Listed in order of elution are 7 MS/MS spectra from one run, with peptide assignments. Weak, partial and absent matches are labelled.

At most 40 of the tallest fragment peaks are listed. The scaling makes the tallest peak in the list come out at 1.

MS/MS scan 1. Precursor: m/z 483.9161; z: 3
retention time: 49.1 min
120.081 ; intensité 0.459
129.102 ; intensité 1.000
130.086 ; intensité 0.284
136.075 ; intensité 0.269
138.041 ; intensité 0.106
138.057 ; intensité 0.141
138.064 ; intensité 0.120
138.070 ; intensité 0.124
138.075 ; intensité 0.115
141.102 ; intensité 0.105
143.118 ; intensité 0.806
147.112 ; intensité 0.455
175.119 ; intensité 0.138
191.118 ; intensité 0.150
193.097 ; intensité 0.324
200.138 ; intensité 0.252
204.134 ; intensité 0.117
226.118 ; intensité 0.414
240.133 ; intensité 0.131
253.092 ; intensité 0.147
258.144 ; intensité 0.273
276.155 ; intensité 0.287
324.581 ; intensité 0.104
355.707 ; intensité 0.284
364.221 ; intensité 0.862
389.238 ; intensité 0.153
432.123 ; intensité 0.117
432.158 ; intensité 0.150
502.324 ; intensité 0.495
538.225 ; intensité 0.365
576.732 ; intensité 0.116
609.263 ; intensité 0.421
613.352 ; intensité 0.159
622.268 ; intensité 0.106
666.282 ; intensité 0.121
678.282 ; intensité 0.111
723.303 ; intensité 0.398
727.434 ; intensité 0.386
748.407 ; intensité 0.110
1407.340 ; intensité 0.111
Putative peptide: [+57.0215]-IDHDANPQIIEK (45%) / IDH[+57.0215]DANPQIIEK (15%) / IDHD[+57.0215]ANPQIIEK (5%) / ID[+57.0215]HDANPQIIEK (5%)
The fragments leave the site open.
Peaks accounted for for the leading candidate: 129.10 y1-H2O, 364.22 y6++, 143.12 a1, 502.32 y4, 147.11 y1, 609.26 b5, 226.12 internal PQ, 723.30 b6, 727.43 y6, 538.23 b4, 276.16 y2, 130.09 y1-NH3, 355.71 y6-NH3++, 258.14 a2, 613.35 y5-NH3, 389.24 y3, 253.09 internal DH

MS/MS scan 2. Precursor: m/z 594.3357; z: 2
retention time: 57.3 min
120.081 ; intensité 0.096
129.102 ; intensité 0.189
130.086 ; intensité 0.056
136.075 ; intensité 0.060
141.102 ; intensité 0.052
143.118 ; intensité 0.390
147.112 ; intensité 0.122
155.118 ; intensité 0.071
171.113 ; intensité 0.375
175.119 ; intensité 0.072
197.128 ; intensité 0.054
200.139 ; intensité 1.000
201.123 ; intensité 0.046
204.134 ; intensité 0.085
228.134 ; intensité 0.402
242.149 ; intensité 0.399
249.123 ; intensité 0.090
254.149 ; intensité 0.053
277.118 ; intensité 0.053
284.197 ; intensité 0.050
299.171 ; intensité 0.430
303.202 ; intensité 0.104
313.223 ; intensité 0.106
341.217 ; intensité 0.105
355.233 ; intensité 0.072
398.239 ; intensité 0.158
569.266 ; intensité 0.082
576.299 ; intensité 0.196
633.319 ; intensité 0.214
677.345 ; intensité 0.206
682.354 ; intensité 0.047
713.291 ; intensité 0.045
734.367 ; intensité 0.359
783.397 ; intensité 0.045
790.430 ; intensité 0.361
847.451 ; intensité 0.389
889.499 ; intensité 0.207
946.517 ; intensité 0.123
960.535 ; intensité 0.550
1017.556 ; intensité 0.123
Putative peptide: AVAVLTGSE[+57.0215]GVK (45%) / [+57.0215]-AVAVLTGSEGVK (25%)
The fragments leave the site open.
Peaks accounted for for the leading candidate: 242.15 b3, 143.12 a2, 847.45 y8, 171.11 b2, 734.37 y7, 633.32 y6, 576.30 y5, 129.10 y1-H2O, 1017.56 y10, 946.52 y9, 147.11 y1, 313.22 a4, 341.22 b4, 303.20 y3, 130.09 y1-NH3, 284.20 internal AVL

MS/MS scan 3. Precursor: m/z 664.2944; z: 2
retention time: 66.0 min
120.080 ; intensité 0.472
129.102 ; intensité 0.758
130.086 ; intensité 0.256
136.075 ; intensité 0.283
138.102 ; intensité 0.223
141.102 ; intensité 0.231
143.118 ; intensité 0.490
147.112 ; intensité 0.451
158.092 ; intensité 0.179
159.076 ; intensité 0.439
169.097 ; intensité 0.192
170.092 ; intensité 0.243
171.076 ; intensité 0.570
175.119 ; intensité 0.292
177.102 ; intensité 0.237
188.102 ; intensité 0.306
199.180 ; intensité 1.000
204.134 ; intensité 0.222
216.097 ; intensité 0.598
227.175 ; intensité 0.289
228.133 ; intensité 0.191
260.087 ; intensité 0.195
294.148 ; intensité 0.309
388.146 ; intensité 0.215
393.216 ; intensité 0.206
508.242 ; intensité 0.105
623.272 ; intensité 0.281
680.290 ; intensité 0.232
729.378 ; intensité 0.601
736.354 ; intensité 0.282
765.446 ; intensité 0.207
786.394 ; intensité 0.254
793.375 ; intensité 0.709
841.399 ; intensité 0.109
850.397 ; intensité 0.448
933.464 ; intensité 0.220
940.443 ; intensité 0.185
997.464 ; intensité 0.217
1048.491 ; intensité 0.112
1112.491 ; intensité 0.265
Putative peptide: [+57.0215]-ASDGFGLDDVM[+15.9949]K (65%)
Peaks accounted for: 129.10 y1-H2O, 793.38 y7, 729.38 y7-CH4SO, 216.10 b2, 120.08 immonium F, 147.11 y1, 294.15 y2, 188.10 a2, 736.35 y6, 623.27 y5, 1112.49 y10, 130.09 y1-NH3, 933.46 y9-CH4SO, 997.46 y9, 388.15 b4, 393.22 y3, 260.09 internal SDG, 940.44 y8, 1048.49 y10-CH4SO, 508.24 y4

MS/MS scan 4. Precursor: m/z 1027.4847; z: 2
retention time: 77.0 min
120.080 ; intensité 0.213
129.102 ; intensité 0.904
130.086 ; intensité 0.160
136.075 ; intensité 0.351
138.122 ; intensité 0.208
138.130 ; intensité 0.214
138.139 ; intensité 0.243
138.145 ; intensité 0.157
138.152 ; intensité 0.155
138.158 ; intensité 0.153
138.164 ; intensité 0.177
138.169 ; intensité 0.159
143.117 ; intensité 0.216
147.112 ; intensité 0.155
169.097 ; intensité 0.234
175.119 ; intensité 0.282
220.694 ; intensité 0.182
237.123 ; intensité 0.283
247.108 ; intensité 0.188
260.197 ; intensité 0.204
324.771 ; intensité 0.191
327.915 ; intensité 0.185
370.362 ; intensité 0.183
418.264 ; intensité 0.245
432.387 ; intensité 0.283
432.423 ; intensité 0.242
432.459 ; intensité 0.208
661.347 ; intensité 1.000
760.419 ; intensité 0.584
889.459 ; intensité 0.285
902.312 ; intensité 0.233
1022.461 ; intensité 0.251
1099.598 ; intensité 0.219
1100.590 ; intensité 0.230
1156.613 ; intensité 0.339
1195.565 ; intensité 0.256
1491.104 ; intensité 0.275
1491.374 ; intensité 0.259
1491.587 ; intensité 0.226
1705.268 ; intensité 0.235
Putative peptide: YTLDEM[+15.9949]EGPLEVGADGTLK (90%)
Explained intensity: 46%
Order not shown by the fragments: Y1-E7, P9-L10, G13-D15, G16-T17
Peaks accounted for: 661.35 y7, 129.10 y1-H2O, 760.42 y8, 136.08 immonium Y, 1156.61 y12, 889.46 y9, 237.12 a2, 418.26 y4, 1099.60 y11, 260.20 y2, 247.11 b2-H2O, 130.09 y1-NH3, 147.11 y1

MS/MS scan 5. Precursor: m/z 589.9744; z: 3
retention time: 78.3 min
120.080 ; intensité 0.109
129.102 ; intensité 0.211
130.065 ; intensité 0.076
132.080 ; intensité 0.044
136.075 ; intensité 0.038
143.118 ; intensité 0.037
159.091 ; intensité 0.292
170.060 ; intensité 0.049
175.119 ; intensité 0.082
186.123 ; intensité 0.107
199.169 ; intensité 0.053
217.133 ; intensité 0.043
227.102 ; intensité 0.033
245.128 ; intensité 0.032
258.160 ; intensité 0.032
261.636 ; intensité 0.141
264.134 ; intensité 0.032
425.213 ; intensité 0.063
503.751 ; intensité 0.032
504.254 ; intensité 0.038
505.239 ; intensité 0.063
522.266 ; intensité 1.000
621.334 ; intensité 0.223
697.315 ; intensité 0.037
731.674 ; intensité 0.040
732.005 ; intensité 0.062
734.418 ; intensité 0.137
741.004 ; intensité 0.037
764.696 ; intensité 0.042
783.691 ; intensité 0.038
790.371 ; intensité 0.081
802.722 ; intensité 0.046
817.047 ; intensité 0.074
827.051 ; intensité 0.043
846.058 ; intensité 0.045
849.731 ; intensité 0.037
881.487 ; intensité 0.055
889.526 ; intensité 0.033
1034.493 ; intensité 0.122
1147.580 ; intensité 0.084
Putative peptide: GKPESFSGPFLVPSYR (99%)
Explained intensity: 64%
Order not shown by the fragments: G1-K2, P3-G8, S14-Y15
Peaks accounted for: 522.27 y4, 621.33 y5, 261.64 y4++, 734.42 y6, 1034.49 b10, 120.08 immonium F, 186.12 b2, 1147.58 b11, 175.12 y1, 790.37 b8, 505.24 y4-NH3, 425.21 y3, 881.49 y7, 217.13 internal PF-CO, 504.25 y4-H2O, 136.08 immonium Y, 227.10 internal PE, 245.13 internal PF

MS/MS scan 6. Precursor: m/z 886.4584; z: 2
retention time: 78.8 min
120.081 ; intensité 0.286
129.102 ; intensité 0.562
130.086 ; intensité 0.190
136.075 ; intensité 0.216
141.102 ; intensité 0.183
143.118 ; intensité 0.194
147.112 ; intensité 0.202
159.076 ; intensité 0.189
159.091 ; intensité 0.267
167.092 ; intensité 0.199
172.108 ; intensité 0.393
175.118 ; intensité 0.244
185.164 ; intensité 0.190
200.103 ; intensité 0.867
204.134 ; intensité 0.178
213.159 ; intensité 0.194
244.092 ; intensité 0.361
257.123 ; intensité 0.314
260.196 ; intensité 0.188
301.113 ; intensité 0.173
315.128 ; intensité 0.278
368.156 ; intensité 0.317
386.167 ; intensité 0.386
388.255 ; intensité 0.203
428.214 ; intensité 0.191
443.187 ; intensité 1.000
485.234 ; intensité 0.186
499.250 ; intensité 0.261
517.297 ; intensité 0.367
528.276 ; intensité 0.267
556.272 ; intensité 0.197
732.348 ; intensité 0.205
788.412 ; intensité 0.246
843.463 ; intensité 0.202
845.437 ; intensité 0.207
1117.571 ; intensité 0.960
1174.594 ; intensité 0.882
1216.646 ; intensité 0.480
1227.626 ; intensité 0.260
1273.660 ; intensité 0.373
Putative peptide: AAGADIVGSD[+57.0215]DLIEQIK (30%) / AAGADIVGSDD[+57.0215]LIEQIK (30%)
The fragments leave the site open.
Peaks accounted for for the leading candidate: 1117.57 y9, 1174.59 y10, 200.10 b3, 129.10 y1-H2O, 172.11 a3, 386.17 b5, 1273.66 y11, 517.30 y4, 244.09 internal GAD, 368.16 b5-H2O, 315.13 internal AGAD, 499.25 b6, 388.26 y3, 147.11 y1, 213.16 internal IV, 130.09 y1-NH3, 185.16 internal IV-CO, 260.20 y2

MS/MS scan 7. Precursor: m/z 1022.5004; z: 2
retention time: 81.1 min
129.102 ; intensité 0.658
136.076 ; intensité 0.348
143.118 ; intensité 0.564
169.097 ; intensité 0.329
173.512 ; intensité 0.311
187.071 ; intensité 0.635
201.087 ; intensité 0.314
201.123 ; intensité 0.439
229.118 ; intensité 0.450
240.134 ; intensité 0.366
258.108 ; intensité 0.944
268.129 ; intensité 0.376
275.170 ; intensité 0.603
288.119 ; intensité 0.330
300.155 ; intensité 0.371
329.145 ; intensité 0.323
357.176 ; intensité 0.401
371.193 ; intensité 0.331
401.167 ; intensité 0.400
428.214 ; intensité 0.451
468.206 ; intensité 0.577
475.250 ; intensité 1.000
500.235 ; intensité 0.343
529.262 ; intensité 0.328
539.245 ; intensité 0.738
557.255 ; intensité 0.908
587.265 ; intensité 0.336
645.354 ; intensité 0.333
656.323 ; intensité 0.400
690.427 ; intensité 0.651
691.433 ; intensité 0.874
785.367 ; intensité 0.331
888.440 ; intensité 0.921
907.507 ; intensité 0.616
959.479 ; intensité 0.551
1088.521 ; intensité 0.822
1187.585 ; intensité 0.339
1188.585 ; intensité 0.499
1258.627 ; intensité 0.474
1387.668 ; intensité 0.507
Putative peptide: EVGEAAVEAVEAGGEAVAEAGK at M+1 (99%)
Explained intensity: 71%
Order not shown by the fragments: E1-V2, G3-A6, G13-E15, A16-V17, A18-E19, A20-K22
Peaks accounted for: 475.25 y5, 258.11 internal GEA, 888.44 y10, 557.26 b6, 1088.52 y12, 539.25 b6-H2O, 129.10 y1-H2O, 187.07 internal GE, 275.17 y3, 468.21 b5-H2O, 959.48 y11, 1387.67 y15, 1188.59 y13 isotope, 1258.63 y14, 229.12 b2, 201.12 a2, 357.18 internal VGEA, 656.32 b7, 268.13 b3-H2O, 300.16 internal AVE, 1187.59 y13, 645.35 y7, 785.37 b8, 371.19 internal EAAV, 529.26 a6, 329.15 internal GEAA, 201.09 internal EA

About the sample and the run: Derived from Triticum aestivum. Leaf TCA/acetone protein extraction, reduction, MMTS alkylation, trypsin digestion, C18 stage-tip cleanup, iTRAQ labelling, LC-MS/MS on Orbitrap Fusion. Experimental condition: material: leaf. Cleaved with trypsin. Measured on Orbitrap Fusion.